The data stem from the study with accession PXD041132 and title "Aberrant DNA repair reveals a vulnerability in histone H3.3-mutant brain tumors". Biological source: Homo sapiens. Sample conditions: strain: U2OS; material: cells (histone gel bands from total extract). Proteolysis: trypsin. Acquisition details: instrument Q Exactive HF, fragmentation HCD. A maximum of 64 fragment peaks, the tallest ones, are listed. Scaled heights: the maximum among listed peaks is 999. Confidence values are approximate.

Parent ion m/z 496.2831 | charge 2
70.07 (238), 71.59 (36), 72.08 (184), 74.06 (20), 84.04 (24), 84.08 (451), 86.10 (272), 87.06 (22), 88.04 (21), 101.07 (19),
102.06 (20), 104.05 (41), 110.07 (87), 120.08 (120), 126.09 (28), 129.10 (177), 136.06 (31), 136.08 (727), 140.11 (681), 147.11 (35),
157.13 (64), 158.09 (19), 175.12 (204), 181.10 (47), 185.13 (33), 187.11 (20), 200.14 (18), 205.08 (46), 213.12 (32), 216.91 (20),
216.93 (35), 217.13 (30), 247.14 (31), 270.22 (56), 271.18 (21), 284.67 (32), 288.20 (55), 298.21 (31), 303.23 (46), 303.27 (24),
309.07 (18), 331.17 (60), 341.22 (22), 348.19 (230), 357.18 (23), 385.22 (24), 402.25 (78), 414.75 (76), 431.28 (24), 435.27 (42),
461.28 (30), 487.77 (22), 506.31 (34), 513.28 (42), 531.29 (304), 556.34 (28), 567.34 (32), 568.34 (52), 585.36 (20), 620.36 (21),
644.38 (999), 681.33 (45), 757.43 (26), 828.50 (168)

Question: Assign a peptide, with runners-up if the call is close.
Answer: YK(+56.03)IENIR
Certainty: 90%

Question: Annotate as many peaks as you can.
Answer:
84.04 imm(E-H2O)
86.10 imm(L/I)
87.06 imm(N)
102.06 imm(E)
136.08 imm(Y)
158.09 y1-NH3
175.12 y1
270.22 internal K(+56.03)I-CO
271.18 y2-NH3
288.20 y2
298.21 internal K(+56.03)I
331.17 b2-NH3
348.19 b2
357.18 internal IEN
385.22 y3-NH3
402.25 y3
414.75 y6^2+
461.28 b3
487.77 p-NH3^2+
513.28 y4-H2O
531.29 y4
644.38 y5
828.50 y6

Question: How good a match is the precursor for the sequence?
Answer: Compared with the calculated m/z (496.2822), the error amounts to +1.8 ppm.